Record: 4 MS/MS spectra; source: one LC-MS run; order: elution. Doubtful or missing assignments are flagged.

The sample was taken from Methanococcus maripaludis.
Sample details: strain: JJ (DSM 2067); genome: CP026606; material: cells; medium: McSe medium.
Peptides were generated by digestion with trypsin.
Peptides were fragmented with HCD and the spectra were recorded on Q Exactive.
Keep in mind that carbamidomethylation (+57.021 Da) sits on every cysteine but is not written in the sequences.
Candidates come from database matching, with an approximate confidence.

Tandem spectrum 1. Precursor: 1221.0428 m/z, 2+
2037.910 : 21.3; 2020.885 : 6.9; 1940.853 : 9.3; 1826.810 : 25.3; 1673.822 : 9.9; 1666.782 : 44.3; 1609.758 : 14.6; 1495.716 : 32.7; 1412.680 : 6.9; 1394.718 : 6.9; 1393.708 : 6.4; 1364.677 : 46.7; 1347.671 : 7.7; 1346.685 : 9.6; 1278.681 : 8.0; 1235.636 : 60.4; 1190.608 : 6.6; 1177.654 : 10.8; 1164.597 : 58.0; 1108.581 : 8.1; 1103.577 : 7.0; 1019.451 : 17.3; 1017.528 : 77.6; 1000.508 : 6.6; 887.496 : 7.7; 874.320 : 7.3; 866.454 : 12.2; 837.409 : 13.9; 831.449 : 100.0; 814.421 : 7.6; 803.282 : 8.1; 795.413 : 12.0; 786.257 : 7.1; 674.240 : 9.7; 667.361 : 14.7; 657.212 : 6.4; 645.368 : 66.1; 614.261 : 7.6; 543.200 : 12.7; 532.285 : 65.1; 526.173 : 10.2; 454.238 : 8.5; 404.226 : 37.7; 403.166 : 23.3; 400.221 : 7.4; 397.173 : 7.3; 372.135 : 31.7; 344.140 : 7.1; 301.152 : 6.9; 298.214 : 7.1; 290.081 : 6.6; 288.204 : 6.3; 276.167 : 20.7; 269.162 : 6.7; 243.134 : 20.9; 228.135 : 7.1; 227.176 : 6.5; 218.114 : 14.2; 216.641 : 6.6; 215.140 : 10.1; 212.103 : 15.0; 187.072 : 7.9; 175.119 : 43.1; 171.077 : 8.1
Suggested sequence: IECPNCGNMEAFWWLQQTR picked at isotope +1 (prob. 99%)
Monoisotopic mass: 2439.0558 Da; Intensity explained: 75%; Organism: Methanococcus maripaludis
Peaks accounted for:
2037.910 : 21.3 <y16>; 2020.885 : 6.9 <y16-NH3>; 1940.853 : 9.3 <y15>; 1826.810 : 25.3 <y14>; 1673.822 : 9.9 <n/a>; 1666.782 : 44.3 <y13>; 1609.758 : 14.6 <y12>; 1495.716 : 32.7 <y11>; 1412.680 : 6.9 <n/a>; 1394.718 : 6.9 <n/a>; 1393.708 : 6.4 <n/a>; 1364.677 : 46.7 <y10>; 1347.671 : 7.7 <n/a>; 1346.685 : 9.6 <n/a>; 1278.681 : 8.0 <n/a>; 1235.636 : 60.4 <y9>; 1190.608 : 6.6 <n/a>; 1177.654 : 10.8 <n/a>; 1164.597 : 58.0 <y8>; 1108.581 : 8.1 <n/a>; 1103.577 : 7.0 <n/a>; 1019.451 : 17.3 <y16++>; 1017.528 : 77.6 <y7>; 1000.508 : 6.6 <y7-NH3>; 887.496 : 7.7 <n/a>; 874.320 : 7.3 <n/a>; 866.454 : 12.2 <n/a>; 837.409 : 13.9 <n/a>; 831.449 : 100.0 <y6>; 814.421 : 7.6 <y6-NH3>; 803.282 : 8.1 <n/a>; 795.413 : 12.0 <n/a>; 786.257 : 7.1 <n/a>; 674.240 : 9.7 <int PNCGNM>; 667.361 : 14.7 <n/a>; 657.212 : 6.4 <n/a>; 645.368 : 66.1 <y5>; 614.261 : 7.6 <b5>; 543.200 : 12.7 <int PNCGN>; 532.285 : 65.1 <y4>; 526.173 : 10.2 <n/a>; 454.238 : 8.5 <n/a>; 404.226 : 37.7 <y3>; 403.166 : 23.3 <b3>; 400.221 : 7.4 <n/a>; 397.173 : 7.3 <n/a>; 372.135 : 31.7 <int CPN>; 344.140 : 7.1 <n/a>; 301.152 : 6.9 <n/a>; 298.214 : 7.1 <n/a>; 290.081 : 6.6 <int EC>; 288.204 : 6.3 <n/a>; 276.167 : 20.7 <y2>; 269.162 : 6.7 <n/a>; 243.134 : 20.9 <b2>; 228.135 : 7.1 <n/a>; 227.176 : 6.5 <n/a>; 218.114 : 14.2 <n/a>; 216.641 : 6.6 <n/a>; 215.140 : 10.1 <a2>; 212.103 : 15.0 <int PN>; 187.072 : 7.9 <n/a>; 175.119 : 43.1 <y1>; 171.077 : 8.1 <n/a>

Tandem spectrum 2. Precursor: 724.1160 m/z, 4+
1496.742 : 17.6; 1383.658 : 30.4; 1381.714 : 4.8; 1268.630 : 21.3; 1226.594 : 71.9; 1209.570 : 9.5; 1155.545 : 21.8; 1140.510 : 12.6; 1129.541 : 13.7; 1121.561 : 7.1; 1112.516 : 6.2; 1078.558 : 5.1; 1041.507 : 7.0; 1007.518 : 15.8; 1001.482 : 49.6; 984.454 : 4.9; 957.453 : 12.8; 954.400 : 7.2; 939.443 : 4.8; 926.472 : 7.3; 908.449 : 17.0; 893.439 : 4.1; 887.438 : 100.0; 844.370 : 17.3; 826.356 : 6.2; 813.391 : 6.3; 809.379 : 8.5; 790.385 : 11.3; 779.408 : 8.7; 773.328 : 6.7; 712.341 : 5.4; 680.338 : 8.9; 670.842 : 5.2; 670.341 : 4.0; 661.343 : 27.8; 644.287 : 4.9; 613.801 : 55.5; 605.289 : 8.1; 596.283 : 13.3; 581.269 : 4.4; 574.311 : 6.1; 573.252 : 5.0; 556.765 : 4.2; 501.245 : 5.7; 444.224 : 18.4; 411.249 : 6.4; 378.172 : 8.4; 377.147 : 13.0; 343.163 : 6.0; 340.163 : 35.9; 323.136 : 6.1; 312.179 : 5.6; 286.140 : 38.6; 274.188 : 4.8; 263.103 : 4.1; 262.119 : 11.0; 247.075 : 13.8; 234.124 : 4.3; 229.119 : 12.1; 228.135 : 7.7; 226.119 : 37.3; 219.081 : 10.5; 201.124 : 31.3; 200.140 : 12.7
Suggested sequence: GIDINDLTHVVNFDIPQNPESYVHR picked at isotope +1 (prob. 98%)
Monoisotopic mass: 2891.4202 Da; Intensity explained: 66%
Peaks accounted for:
1496.742 : 17.6 <n/a>; 1383.658 : 30.4 <n/a>; 1381.714 : 4.8 <n/a>; 1268.630 : 21.3 <n/a>; 1226.594 : 71.9 <y10>; 1209.570 : 9.5 <y10-NH3>; 1155.545 : 21.8 <n/a>; 1140.510 : 12.6 <n/a>; 1129.541 : 13.7 <y9>; 1121.561 : 7.1 <n/a>; 1112.516 : 6.2 <y9-NH3>; 1078.558 : 5.1 <b10>; 1041.507 : 7.0 <n/a>; 1007.518 : 15.8 <n/a>; 1001.482 : 49.6 <y8>; 984.454 : 4.9 <y8-NH3>; 957.453 : 12.8 <n/a>; 954.400 : 7.2 <n/a>; 939.443 : 4.8 <n/a>; 926.472 : 7.3 <n/a>; 908.449 : 17.0 <n/a>; 893.439 : 4.1 <n/a>; 887.438 : 100.0 <y7>; 844.370 : 17.3 <n/a>; 826.356 : 6.2 <n/a>; 813.391 : 6.3 <n/a>; 809.379 : 8.5 <n/a>; 790.385 : 11.3 <y6>; 779.408 : 8.7 <n/a>; 773.328 : 6.7 <n/a>; 712.341 : 5.4 <n/a>; 680.338 : 8.9 <n/a>; 670.842 : 5.2 <y11++ 13C>; 670.341 : 4.0 <y11++>; 661.343 : 27.8 <y5>; 644.287 : 4.9 <n/a>; 613.801 : 55.5 <y10++>; 605.289 : 8.1 <y10-NH3++>; 596.283 : 13.3 <n/a>; 581.269 : 4.4 <n/a>; 574.311 : 6.1 <y4>; 573.252 : 5.0 <n/a>; 556.765 : 4.2 <y9-NH3++>; 501.245 : 5.7 <y8++>; 444.224 : 18.4 <y7++>; 411.249 : 6.4 <y3>; 378.172 : 8.4 <n/a>; 377.147 : 13.0 <int NFD>; 343.163 : 6.0 <int DIN>; 340.163 : 35.9 <int PQN>; 323.136 : 6.1 <n/a>; 312.179 : 5.6 <y2>; 286.140 : 38.6 <b3>; 274.188 : 4.8 <n/a>; 263.103 : 4.1 <int FD>; 262.119 : 11.0 <int NF>; 247.075 : 13.8 <n/a>; 234.124 : 4.3 <int NF-CO>; 229.119 : 12.1 <int ID>; 228.135 : 7.7 <int IN>; 226.119 : 37.3 <int PQ>; 219.081 : 10.5 <n/a>; 201.124 : 31.3 <int ID-CO>; 200.140 : 12.7 <int IN-CO>

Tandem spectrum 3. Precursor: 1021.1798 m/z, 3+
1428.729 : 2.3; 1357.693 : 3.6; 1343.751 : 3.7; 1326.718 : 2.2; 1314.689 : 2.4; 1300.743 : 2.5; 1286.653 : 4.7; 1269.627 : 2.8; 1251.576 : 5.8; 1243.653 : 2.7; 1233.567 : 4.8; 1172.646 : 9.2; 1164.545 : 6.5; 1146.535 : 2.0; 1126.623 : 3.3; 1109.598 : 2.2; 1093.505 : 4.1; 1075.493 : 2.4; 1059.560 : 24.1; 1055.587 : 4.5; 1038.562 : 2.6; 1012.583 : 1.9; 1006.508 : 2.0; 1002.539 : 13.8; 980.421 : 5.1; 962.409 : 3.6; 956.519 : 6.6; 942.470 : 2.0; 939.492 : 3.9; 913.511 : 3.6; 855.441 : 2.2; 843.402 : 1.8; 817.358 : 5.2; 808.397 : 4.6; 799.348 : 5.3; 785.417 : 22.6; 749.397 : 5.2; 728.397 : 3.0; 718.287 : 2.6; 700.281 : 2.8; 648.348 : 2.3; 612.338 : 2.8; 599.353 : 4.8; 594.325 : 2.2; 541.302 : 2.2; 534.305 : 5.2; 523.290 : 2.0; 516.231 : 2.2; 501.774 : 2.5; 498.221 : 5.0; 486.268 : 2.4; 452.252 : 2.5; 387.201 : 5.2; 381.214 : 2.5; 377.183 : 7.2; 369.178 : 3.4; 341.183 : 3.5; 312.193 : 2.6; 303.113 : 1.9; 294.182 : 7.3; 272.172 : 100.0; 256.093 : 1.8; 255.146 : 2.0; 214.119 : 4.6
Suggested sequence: EGSLESDVYLASPITAAACAVK(carb)GEIVDPR (prob. 90%)
Monoisotopic mass: 3060.5074 Da; Intensity explained: 68%
Peaks accounted for:
1428.729 : 2.3 <y13>; 1357.693 : 3.6 <y12>; 1343.751 : 3.7 <n/a>; 1326.718 : 2.2 <n/a>; 1314.689 : 2.4 <n/a>; 1300.743 : 2.5 <n/a>; 1286.653 : 4.7 <y11>; 1269.627 : 2.8 <y11-NH3>; 1251.576 : 5.8 <b12>; 1243.653 : 2.7 <n/a>; 1233.567 : 4.8 <b12-H2O>; 1172.646 : 9.2 <n/a>; 1164.545 : 6.5 <b11>; 1146.535 : 2.0 <b11-H2O>; 1126.623 : 3.3 <y10>; 1109.598 : 2.2 <y10-NH3>; 1093.505 : 4.1 <b10>; 1075.493 : 2.4 <b10-H2O>; 1059.560 : 24.1 <n/a>; 1055.587 : 4.5 <y9>; 1038.562 : 2.6 <y9-NH3>; 1012.583 : 1.9 <n/a>; 1006.508 : 2.0 <n/a>; 1002.539 : 13.8 <n/a>; 980.421 : 5.1 <b9>; 962.409 : 3.6 <b9-H2O>; 956.519 : 6.6 <y8>; 942.470 : 2.0 <n/a>; 939.492 : 3.9 <y8-NH3>; 913.511 : 3.6 <n/a>; 855.441 : 2.2 <n/a>; 843.402 : 1.8 <n/a>; 817.358 : 5.2 <b8>; 808.397 : 4.6 <n/a>; 799.348 : 5.3 <b8-H2O>; 785.417 : 22.6 <y7>; 749.397 : 5.2 <n/a>; 728.397 : 3.0 <y6>; 718.287 : 2.6 <b7>; 700.281 : 2.8 <b7-H2O>; 648.348 : 2.3 <n/a>; 612.338 : 2.8 <n/a>; 599.353 : 4.8 <y5>; 594.325 : 2.2 <n/a>; 541.302 : 2.2 <n/a>; 534.305 : 5.2 <n/a>; 523.290 : 2.0 <n/a>; 516.231 : 2.2 <b5>; 501.774 : 2.5 <n/a>; 498.221 : 5.0 <b5-H2O>; 486.268 : 2.4 <y4>; 452.252 : 2.5 <n/a>; 387.201 : 5.2 <y3>; 381.214 : 2.5 <n/a>; 377.183 : 7.2 <n/a>; 369.178 : 3.4 <b4-H2O>; 341.183 : 3.5 <n/a>; 312.193 : 2.6 <int PIT>; 303.113 : 1.9 <int AAC>; 294.182 : 7.3 <int PIT-H2O>; 272.172 : 100.0 <y2>; 256.093 : 1.8 <b3-H2O>; 255.146 : 2.0 <y2-NH3>; 214.119 : 4.6 <int AAA>

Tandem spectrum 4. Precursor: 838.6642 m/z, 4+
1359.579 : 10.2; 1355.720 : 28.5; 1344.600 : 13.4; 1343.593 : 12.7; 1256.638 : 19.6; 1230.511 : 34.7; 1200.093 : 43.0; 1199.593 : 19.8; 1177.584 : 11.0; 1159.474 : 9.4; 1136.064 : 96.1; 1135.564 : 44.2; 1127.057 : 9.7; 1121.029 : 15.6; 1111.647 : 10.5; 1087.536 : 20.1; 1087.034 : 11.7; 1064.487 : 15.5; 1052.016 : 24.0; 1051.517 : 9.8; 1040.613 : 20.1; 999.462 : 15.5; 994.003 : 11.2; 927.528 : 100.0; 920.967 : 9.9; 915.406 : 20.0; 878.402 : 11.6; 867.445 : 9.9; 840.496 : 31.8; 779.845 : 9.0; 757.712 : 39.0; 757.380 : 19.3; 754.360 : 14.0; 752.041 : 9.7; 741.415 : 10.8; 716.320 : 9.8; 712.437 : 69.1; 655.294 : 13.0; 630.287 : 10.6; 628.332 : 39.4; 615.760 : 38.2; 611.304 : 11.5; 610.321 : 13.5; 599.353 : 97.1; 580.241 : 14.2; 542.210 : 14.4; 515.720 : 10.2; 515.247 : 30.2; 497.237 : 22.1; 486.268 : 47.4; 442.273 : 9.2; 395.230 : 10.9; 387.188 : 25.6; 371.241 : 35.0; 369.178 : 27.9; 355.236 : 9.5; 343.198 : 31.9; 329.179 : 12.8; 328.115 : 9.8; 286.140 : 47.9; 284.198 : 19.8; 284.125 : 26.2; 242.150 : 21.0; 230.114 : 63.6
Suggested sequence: EIPDDVDIVLLEGSVCLSDHHAMEVALESR picked at isotope +3 (prob. 30%) / none of these (prob. 70%)
Peaks accounted for:
1359.579 : 10.2 <n/a>; 1355.720 : 28.5 <n/a>; 1344.600 : 13.4 <n/a>; 1343.593 : 12.7 <n/a>; 1256.638 : 19.6 <n/a>; 1230.511 : 34.7 <n/a>; 1200.093 : 43.0 <n/a>; 1199.593 : 19.8 <n/a>; 1177.584 : 11.0 <n/a>; 1159.474 : 9.4 <n/a>; 1136.064 : 96.1 <n/a>; 1135.564 : 44.2 <n/a>; 1127.057 : 9.7 <n/a>; 1121.029 : 15.6 <n/a>; 1111.647 : 10.5 <n/a>; 1087.536 : 20.1 <n/a>; 1087.034 : 11.7 <n/a>; 1064.487 : 15.5 <n/a>; 1052.016 : 24.0 <n/a>; 1051.517 : 9.8 <n/a>; 1040.613 : 20.1 <n/a>; 999.462 : 15.5 <y18++>; 994.003 : 11.2 <n/a>; 927.528 : 100.0 <n/a>; 920.967 : 9.9 <n/a>; 915.406 : 20.0 <n/a>; 878.402 : 11.6 <n/a>; 867.445 : 9.9 <n/a>; 840.496 : 31.8 <n/a>; 779.845 : 9.0 <n/a>; 757.712 : 39.0 <n/a>; 757.380 : 19.3 <n/a>; 754.360 : 14.0 <n/a>; 752.041 : 9.7 <n/a>; 741.415 : 10.8 <n/a>; 716.320 : 9.8 <n/a>; 712.437 : 69.1 <n/a>; 655.294 : 13.0 <n/a>; 630.287 : 10.6 <n/a>; 628.332 : 39.4 <n/a>; 615.760 : 38.2 <n/a>; 611.304 : 11.5 <n/a>; 610.321 : 13.5 <n/a>; 599.353 : 97.1 <n/a>; 580.241 : 14.2 <n/a>; 542.210 : 14.4 <n/a>; 515.720 : 10.2 <n/a>; 515.247 : 30.2 <n/a>; 497.237 : 22.1 <n/a>; 486.268 : 47.4 <y4-H2O>; 442.273 : 9.2 <n/a>; 395.230 : 10.9 <n/a>; 387.188 : 25.6 <n/a>; 371.241 : 35.0 <n/a>; 369.178 : 27.9 <n/a>; 355.236 : 9.5 <n/a>; 343.198 : 31.9 <n/a>; 329.179 : 12.8 <y6-NH3++>; 328.115 : 9.8 <n/a>; 286.140 : 47.9 <n/a>; 284.198 : 19.8 <n/a>; 284.125 : 26.2 <n/a>; 242.150 : 21.0 <n/a>; 230.114 : 63.6 <n/a>